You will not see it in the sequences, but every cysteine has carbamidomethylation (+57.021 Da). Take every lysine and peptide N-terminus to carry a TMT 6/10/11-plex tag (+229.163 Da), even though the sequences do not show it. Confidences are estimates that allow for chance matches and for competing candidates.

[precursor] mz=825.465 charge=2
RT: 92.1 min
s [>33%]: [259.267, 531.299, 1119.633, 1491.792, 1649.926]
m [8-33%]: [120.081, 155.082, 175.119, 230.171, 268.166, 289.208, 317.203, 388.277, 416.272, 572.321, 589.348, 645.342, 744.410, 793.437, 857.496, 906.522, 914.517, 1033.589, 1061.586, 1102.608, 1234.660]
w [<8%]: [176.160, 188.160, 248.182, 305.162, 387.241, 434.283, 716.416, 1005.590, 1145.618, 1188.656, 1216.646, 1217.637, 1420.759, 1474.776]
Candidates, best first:
1. SVN[+0.9840]NVLGFPGIFR	confident, 99%
Formula: C74[13C]4H121N18[15N]O20
Intensity explained: 77%
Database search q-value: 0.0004
Source protein: NAD-dependent malic enzyme 1 (mleA, P54572)
Residues: 370-382
Observed mass: 1648.915 Da
Order not shown by the fragments: P9-F12
Peak assignments:
immonium F	120.081
PG internal	155.082
y1	175.119
cleaved tag	230.171
PGI internal	268.166
a1	289.208
y2-NH3	305.162
b1	317.203
a2	388.277
b2	416.272
b3	531.299
y5-NH3	572.321
y5	589.348
b4	645.342
a5	716.416
b5	744.410
y7	793.437
b6	857.496
y8	906.522
b7	914.517
y9	1005.590
a8	1033.589
b8	1061.586
y10-NH3	1102.608
y10	1119.633
y11-NH3	1217.637
y11	1234.660
precursor	1649.926

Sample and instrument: Organism of origin: Bacillus subtilis PY79. Experimental condition: strain: PY79; material: mature spores; extract: high pH reversed-phase peptide fraction; fraction: 7. The digesting enzyme was trypsin. Measurements were performed with Orbitrap Fusion as the instrument.